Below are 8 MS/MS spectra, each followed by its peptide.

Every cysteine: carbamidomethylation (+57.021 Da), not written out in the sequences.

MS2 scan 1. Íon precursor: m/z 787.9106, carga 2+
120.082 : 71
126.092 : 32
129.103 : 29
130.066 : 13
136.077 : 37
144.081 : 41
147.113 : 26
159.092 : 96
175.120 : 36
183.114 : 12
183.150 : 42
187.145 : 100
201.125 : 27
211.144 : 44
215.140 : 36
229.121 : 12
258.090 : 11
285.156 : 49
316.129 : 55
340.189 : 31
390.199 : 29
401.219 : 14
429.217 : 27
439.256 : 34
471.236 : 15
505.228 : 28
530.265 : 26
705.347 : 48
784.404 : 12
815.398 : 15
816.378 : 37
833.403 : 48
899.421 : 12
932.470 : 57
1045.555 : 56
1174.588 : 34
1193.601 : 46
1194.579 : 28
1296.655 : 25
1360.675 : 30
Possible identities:
1) TIWELVQSLDNEK [secure]
Residues the ladder does not order: T1-I2, S8-L9, N11-E12
Fragment ions: y1-H2O = 129.103, y1 = 147.113, immonium W = 159.092, internal SL-H2O = 183.114, a2 = 187.145, internal SL = 201.125, b2 = 215.140, internal LD = 229.121, internal WE = 316.129, y3 = 390.199, b3 = 401.219, internal IWE = 429.217, y4 = 505.228, b4 = 530.265, y6 = 705.347, y7-H2O = 815.398, y7-NH3 = 816.378, y7 = 833.403, y8 = 932.470, y9 = 1045.555, y10 = 1174.588, y11 = 1360.675

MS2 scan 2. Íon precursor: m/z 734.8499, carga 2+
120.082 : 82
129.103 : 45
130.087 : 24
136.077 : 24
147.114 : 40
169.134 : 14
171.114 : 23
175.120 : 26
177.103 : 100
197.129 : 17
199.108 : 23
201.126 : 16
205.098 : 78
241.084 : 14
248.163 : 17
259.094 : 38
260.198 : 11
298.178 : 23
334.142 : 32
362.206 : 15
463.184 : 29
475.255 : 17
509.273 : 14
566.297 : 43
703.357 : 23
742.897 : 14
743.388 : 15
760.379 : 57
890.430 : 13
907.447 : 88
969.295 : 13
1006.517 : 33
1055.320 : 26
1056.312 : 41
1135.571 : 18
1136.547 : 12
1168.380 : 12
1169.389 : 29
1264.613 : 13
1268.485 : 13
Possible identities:
1) GFEEVFGHGFNTK [secure]
Residues the ladder does not order: G1-F2
Fragment ions: immonium F = 120.082, y1-H2O = 129.103, y1-NH3 = 130.087, y1 = 147.114, a2 = 177.103, b2 = 205.098, internal EE-H2O = 241.084, y2 = 248.163, internal EE = 259.094, b3 = 334.142, y3 = 362.206, b4 = 463.184, y4 = 509.273, y5 = 566.297, y6 = 703.357, y7 = 760.379, y8-NH3 = 890.430, y8 = 907.447, y9 = 1006.517, y10 = 1135.571, y11 = 1264.613

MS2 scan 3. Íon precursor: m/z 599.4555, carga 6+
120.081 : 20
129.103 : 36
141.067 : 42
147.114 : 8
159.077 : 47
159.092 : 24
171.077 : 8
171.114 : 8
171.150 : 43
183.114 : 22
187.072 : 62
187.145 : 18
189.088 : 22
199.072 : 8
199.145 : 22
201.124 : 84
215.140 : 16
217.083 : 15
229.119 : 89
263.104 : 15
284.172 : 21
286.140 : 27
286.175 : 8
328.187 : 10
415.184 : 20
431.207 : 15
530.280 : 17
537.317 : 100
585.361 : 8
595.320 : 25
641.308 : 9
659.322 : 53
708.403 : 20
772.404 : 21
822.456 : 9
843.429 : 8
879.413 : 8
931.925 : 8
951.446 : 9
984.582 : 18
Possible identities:
1) GEVEVVESEGEDHVFHLLKPECDNAIEVM[+15.9949]HK [probable]
Residues the ladder does not order: G1-E2, V5-N24
Fragment ions: immonium F = 120.081, y1-H2O = 129.103, y1 = 147.114, a2 = 159.077, b2 = 187.072, y2 = 284.172, b3 = 286.140, internal VEV = 328.187, b4 = 415.184, y3 = 431.207, y4 = 530.280, b6-H2O = 595.320, y5-H2O = 641.308, y5 = 659.322, y6-CH4SO = 708.403, y6 = 772.404, y7 = 843.429

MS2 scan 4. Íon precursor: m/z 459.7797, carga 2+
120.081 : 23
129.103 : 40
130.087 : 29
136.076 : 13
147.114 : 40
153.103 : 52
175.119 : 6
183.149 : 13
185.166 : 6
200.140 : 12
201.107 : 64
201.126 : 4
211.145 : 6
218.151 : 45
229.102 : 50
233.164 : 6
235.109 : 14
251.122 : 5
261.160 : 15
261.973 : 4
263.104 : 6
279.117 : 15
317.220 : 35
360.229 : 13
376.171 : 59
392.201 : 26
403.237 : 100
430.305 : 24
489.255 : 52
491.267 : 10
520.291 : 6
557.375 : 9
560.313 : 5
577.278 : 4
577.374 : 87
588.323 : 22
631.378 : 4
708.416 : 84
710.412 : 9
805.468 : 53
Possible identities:
1) IPMFIVAK [secure]
Residues the ladder does not order: none
Fragment ions: immonium F = 120.081, y1-H2O = 129.103, y1-NH3 = 130.087, y1 = 147.114, a2 = 183.149, y2-H2O = 200.140, internal PM-CO = 201.107, y2-NH3 = 201.126, b2 = 211.145, y2 = 218.151, internal PM = 229.102, internal FI-CO = 233.164, internal MF-CO = 251.122, internal FI = 261.160, internal MF = 279.117, y3 = 317.220, internal FIV = 360.229, internal PMF = 376.171, internal MFI = 392.201, y7^2 = 403.237, y4 = 430.305, b4 = 489.255, y5 = 577.374, internal PMFIV = 588.323, y6 = 708.416, y7 = 805.468

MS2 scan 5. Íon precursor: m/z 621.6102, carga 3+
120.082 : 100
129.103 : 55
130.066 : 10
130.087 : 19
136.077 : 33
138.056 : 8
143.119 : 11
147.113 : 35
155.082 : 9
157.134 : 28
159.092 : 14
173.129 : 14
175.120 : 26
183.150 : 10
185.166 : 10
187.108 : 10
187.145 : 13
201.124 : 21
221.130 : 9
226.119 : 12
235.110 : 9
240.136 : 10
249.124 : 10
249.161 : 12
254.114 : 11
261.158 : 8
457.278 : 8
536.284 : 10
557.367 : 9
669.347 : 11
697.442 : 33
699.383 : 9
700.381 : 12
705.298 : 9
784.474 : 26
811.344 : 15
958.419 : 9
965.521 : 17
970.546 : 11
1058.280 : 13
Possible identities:
1) AM[+15.9949]GSNIDVTFDCAGFNK [probable]
Residues the ladder does not order: A1-D7, V8-T9, D11-C12, A13-F15
Fragment ions: immonium F = 120.082, y1-H2O = 129.103, y1-NH3 = 130.087, y1 = 147.113, b2-CH4SO = 155.082, y2 = 261.158, y5 = 536.284, b7 = 705.298, y7 = 811.344, y8 = 958.419

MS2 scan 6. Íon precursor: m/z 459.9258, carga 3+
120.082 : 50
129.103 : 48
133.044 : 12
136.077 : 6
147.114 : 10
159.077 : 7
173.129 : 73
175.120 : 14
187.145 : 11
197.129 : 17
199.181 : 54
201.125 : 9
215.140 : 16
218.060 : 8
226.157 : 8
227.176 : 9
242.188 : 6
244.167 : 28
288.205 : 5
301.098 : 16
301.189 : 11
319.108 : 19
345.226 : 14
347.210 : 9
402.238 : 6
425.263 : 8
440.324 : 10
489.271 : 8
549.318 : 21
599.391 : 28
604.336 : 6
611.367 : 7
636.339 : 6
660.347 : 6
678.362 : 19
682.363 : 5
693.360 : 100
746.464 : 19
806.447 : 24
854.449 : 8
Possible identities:
1) TVCGTLFGGLKPK [probable]
Residues the ladder does not order: T1-V2, C3-L6, G8-K11
Fragment ions: immonium F = 120.082, y1-H2O = 129.103, immonium C(cam) = 133.044, y1 = 147.114, a2 = 173.129, b2 = 201.125, y2-H2O = 226.157, y2 = 244.167, internal CGT-H2O = 301.098, internal CGT = 319.108, y6 = 599.391, y7 = 746.464

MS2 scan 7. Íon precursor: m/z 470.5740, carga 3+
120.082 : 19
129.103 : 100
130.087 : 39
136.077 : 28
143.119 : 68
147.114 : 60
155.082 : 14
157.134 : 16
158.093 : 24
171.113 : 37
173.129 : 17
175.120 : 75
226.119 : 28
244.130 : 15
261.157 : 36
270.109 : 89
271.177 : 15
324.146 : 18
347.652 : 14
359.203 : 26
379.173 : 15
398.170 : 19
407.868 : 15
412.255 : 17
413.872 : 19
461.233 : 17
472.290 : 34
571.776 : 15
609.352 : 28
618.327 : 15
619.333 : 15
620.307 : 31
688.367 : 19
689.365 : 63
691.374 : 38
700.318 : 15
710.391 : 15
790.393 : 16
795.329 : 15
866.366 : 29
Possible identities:
1) VAPGSHATEDALNK [probable]
Residues the ladder does not order: V1-A2, G4-A7, T8-L12
Fragment ions: y1-H2O = 129.103, y1-NH3 = 130.087, a2 = 143.119, y1 = 147.114, b2 = 171.113, internal APG = 226.119, y2-NH3 = 244.130, y2 = 261.157, internal PGSH = 379.173, y12^3 = 413.872, y11^2 = 571.776, b7 = 620.307, y7 = 790.393

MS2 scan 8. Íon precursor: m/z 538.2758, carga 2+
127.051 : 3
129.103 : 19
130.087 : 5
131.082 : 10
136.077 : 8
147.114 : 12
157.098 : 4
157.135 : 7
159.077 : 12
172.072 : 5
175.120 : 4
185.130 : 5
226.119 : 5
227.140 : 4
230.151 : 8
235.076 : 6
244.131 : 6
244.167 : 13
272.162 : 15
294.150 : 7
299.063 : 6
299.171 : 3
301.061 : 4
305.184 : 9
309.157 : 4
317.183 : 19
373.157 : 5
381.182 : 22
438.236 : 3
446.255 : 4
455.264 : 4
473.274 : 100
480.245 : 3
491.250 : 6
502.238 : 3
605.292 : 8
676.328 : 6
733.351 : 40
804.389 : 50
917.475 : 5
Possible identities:
1) SAIAGANGESAK [secure]
Residues the ladder does not order: S1-A2, G8-E9, S10-A11
Fragment ions: y1-H2O = 129.103, y1-NH3 = 130.087, a2 = 131.082, y1 = 147.114, internal AI-CO = 157.135, b2 = 159.077, internal NG = 172.072, internal AI = 185.130, a3 = 244.167, b3 = 272.162, y3 = 305.184, y5 = 491.250, y6 = 605.292, y7 = 676.328, y8 = 733.351, y9 = 804.389, y10 = 917.475

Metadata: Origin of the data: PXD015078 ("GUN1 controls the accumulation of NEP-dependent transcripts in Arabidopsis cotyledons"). Species: Arabidopsis thaliana. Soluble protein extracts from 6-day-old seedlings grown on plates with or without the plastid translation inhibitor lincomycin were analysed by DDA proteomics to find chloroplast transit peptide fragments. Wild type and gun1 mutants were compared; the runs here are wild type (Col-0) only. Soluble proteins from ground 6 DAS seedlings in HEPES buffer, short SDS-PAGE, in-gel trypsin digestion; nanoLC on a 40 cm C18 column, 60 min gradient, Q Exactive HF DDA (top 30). Digestion of the proteins employed trypsin.